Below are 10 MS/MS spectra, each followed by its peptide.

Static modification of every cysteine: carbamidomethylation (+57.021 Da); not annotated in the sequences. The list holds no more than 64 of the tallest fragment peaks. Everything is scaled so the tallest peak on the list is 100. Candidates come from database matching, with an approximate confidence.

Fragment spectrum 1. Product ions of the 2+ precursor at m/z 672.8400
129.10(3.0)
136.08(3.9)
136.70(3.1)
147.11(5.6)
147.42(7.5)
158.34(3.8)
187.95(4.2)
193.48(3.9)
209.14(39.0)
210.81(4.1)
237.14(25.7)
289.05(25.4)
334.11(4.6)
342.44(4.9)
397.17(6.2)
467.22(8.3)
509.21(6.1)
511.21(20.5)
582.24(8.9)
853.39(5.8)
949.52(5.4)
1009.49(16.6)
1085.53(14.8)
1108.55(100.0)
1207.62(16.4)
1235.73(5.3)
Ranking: {"HVVGSVMYAPER": "strong"}
Backbone bonds with an ion: 3 of 11 | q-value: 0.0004
Fragment ions: y9 at 1009.49, y10 at 1108.55, y11 at 1207.62, b2 at 237.14, a2 at 209.14, immonium Y at 136.08

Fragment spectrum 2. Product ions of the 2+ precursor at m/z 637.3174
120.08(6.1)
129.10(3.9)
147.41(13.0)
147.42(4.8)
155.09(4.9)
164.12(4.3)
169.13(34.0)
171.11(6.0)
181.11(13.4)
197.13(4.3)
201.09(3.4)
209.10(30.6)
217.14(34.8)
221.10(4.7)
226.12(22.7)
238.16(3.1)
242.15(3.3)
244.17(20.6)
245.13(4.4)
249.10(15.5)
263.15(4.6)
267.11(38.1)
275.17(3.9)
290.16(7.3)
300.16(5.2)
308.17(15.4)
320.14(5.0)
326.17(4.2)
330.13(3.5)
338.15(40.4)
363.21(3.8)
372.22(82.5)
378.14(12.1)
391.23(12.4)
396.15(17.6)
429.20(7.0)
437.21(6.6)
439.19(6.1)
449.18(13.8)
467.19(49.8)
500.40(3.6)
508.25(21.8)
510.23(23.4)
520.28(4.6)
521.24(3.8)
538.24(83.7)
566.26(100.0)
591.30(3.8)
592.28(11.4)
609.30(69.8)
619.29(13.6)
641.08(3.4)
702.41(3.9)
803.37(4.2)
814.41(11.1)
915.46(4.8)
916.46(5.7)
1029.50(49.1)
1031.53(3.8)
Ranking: {"IMNTFFEFPK": "strong"}
Backbone bonds with an ion: 6 of 9 | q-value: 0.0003
Fragment ions: y2 at 244.17, y3 at 391.23, y4 at 520.28, y6 at 814.41, y7 at 915.46, y8 at 1029.50, b2 at 245.13, y1-18 at 129.10, a2 at 217.14, immonium F at 120.08

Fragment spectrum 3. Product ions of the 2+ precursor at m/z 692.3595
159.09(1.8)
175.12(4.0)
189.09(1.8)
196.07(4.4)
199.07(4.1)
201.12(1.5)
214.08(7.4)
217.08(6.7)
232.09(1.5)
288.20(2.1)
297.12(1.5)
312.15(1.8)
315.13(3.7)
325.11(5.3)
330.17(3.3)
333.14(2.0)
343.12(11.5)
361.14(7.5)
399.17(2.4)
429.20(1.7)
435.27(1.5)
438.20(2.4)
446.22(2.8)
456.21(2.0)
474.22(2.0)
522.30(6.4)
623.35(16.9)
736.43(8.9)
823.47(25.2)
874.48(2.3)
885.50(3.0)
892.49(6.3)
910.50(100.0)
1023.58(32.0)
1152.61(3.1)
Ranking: {"GSSEISSLTSFIR": "very strong"}
Backbone bonds with an ion: 10 of 12 | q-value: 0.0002
Fragment ions: y1 at 175.12, y2 at 288.20, y3 at 435.27, y4 at 522.30, y5 at 623.35, y6 at 736.43, y7 at 823.47, y8 at 910.50, y9 at 1023.58, y10 at 1152.61, b3 at 232.09, b4 at 361.14, b5 at 474.22, y8-18 at 892.49, b3-18 at 214.08, b4-18 at 343.12, b5-18 at 456.21, a4 at 333.14, a5 at 446.22, int TS at 189.09, int SE-18 at 199.07, int IS at 201.12, int SE at 217.08, int SEI-18 at 312.15, int SEI at 330.17

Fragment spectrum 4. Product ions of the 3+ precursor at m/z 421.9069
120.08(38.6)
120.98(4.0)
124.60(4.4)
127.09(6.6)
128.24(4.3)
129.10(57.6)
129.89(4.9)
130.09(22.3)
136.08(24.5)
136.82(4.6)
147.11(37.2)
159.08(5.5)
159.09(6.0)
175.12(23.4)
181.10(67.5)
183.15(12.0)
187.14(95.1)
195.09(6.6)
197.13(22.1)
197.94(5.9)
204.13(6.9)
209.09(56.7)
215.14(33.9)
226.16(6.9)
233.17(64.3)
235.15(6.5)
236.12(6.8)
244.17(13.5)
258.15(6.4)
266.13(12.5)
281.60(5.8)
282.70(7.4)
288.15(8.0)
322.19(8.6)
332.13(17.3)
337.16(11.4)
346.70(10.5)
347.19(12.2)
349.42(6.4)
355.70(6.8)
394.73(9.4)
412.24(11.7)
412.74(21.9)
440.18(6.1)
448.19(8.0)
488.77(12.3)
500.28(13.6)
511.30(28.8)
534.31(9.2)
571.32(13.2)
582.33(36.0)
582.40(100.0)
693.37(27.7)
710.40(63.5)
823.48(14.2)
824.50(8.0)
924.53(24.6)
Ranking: {"EPLTLQAHQVK": "very strong"}
Backbone bonds with an ion: 6 of 10 | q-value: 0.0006
Fragment ions: y1 at 147.11, y4 at 511.30, y5 at 582.33, y6 at 710.40, y6(2+) at 355.70, y7 at 823.48, y7(2+) at 412.24, y8 at 924.53, y1-18 at 129.10, y1-17 at 130.09, y6-17 at 693.37, y6-17(2+) at 347.19, b2-18 at 209.09, int QAH at 337.16

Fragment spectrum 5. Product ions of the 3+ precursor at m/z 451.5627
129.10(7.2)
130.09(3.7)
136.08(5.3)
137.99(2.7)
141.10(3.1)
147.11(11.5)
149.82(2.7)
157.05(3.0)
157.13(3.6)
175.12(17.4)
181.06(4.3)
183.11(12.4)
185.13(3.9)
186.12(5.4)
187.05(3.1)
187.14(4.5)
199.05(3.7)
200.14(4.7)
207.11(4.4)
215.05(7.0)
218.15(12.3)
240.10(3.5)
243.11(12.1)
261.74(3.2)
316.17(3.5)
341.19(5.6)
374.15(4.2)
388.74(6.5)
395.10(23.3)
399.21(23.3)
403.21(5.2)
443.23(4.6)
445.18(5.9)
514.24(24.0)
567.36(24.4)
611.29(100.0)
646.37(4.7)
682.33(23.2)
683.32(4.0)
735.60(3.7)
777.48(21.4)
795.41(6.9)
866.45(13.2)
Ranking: {"INQMAIAPDSHR": "very strong"}
Backbone bonds with an ion: 7 of 11 | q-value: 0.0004
Fragment ions: y1 at 175.12, y3 at 399.21, y4 at 514.24, y5 at 611.29, y6 at 682.33, y7 at 795.41, y8 at 866.45, a2 at 200.14, int AI-28 at 157.13, int AI at 185.13, int NQ at 243.11, int MAI at 316.17, int NQM at 374.15, int NQMA at 445.18

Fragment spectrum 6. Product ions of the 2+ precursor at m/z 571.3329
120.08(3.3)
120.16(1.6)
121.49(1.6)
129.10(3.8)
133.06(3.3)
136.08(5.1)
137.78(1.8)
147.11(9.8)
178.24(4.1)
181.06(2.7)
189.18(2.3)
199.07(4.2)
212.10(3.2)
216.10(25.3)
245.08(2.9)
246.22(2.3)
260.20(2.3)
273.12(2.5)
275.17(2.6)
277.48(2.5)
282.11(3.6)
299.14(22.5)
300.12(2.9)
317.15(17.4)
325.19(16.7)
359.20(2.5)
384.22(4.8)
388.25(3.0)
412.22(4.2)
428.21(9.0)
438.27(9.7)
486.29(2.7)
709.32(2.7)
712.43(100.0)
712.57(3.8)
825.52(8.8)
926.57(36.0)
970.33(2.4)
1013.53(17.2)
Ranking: {"SQTIPNILQK": "very strong"}
Backbone bonds with an ion: 6 of 9 | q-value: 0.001
Fragment ions: y1 at 147.11, y2 at 275.17, y3 at 388.25, y6 at 712.43, y7 at 825.52, y8 at 926.57, b2 at 216.10, b3 at 317.15, y1-18 at 129.10, b2-17 at 199.07, b3-18 at 299.14, b3-17 at 300.12, b4-18 at 412.22, int PN at 212.10, int IPN at 325.19, int IPNI at 438.27

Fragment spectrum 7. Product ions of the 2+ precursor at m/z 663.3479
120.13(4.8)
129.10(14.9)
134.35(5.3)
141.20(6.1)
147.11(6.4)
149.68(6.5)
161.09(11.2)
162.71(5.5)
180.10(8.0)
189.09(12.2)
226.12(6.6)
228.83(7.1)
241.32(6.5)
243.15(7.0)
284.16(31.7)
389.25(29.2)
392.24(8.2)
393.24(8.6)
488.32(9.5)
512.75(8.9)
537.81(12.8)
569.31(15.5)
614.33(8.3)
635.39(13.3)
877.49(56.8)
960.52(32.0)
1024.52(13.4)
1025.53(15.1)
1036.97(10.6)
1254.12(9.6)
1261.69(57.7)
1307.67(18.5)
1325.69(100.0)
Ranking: {"TSLM[Oxidation]NQFVNKK": "very strong"}
Backbone bonds with an ion: 7 of 10 | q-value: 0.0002
Fragment ions: y1 at 147.11, y3 at 389.25, y4 at 488.32, y5 at 635.39, y7 at 877.49, y8 at 1024.52, y9(2+) at 569.31, b2 at 189.09, y1-18 at 129.10, y8-64 at 960.52, b3-18 at 284.16, a2 at 161.09, prec at 1325.69

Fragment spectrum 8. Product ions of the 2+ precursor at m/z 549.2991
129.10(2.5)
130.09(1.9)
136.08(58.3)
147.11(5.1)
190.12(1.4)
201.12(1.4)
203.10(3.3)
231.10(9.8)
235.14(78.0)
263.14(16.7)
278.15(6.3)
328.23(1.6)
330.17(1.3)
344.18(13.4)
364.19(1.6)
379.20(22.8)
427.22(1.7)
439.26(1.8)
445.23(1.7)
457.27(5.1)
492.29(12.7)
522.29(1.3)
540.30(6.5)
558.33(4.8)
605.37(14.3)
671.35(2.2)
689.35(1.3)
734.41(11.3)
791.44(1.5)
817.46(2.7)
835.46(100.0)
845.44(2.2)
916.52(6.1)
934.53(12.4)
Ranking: {"YVTEIITMK": "very strong"}
Backbone bonds with an ion: 8 of 8 | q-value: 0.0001
Fragment ions: y1 at 147.11, y2 at 278.15, y3 at 379.20, y4 at 492.29, y5 at 605.37, y6 at 734.41, y7 at 835.46, y8 at 934.53, b2 at 263.14, b3 at 364.19, y1-18 at 129.10, y1-17 at 130.09, y7-18 at 817.46, y8-18 at 916.52, a2 at 235.14, int VT at 201.12, int TE-28 at 203.10, int TE at 231.10, int IIT at 328.23, int VTE at 330.17, int TEI at 344.18, int TEII at 457.27, immonium Y at 136.08

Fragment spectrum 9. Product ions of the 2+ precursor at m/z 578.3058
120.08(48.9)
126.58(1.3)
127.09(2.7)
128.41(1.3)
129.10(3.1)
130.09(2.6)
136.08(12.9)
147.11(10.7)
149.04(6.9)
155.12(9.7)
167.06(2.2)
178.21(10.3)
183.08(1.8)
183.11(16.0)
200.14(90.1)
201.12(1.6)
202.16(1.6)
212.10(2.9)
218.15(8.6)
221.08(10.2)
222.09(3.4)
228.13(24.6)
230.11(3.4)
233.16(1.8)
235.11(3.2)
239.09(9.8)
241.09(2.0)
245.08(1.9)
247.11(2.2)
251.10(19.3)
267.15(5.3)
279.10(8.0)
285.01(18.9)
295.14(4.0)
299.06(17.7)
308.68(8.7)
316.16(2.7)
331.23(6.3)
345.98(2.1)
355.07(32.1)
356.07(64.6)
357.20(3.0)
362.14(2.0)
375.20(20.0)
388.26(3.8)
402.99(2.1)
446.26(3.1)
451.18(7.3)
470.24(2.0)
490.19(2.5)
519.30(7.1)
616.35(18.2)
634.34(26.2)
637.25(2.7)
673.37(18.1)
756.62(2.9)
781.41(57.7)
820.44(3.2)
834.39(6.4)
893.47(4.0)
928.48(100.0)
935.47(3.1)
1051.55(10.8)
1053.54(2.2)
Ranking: {"NLFFSTDIAK": "very strong"}
Backbone bonds with an ion: 7 of 9 | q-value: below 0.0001
Fragment ions: y1 at 147.11, y2 at 218.15, y3 at 331.23, y4 at 446.26, y6 at 634.34, y7 at 781.41, y8 at 928.48, b2 at 228.13, b3 at 375.20, y1-18 at 129.10, y1-17 at 130.09, y2-17 at 201.12, a2 at 200.14, int FS at 235.11, int FF-28 at 267.15, int FF at 295.14, int FSTD at 451.18, immonium F at 120.08

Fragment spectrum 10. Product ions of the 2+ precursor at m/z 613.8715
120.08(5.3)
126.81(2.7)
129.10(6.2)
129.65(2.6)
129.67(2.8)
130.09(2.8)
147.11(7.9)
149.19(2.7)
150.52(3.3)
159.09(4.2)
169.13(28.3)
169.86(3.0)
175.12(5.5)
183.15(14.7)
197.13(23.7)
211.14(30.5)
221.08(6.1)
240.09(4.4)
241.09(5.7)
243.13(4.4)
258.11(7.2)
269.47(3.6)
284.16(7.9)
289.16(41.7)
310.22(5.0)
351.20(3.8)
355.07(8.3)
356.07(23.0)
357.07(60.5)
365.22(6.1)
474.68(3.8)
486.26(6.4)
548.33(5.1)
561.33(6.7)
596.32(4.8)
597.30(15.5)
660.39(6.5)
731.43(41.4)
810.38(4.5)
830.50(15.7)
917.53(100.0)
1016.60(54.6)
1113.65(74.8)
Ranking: {"IPVSVAVSDIVK": "very strong"}
Backbone bonds with an ion: 8 of 11 | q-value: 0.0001
Fragment ions: y1 at 147.11, y5 at 561.33, y6 at 660.39, y7 at 731.43, y8 at 830.50, y9 at 917.53, y10 at 1016.60, y11 at 1113.65, b2 at 211.14, b3 at 310.22, y1-18 at 129.10, y1-17 at 130.09, y11-18(2+) at 548.33, a2 at 183.15, int PV-28 at 169.13, int PV at 197.13, int PVS at 284.16

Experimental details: Organisms in this study: Spodoptera frugiperda and Trichoplusia ni. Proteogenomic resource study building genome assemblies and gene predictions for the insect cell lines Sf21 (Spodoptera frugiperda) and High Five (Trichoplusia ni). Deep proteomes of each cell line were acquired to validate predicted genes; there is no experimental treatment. The peptides result from digestion with trypsin. Fragments with a clear isotope pattern were recalculated as singly charged ions.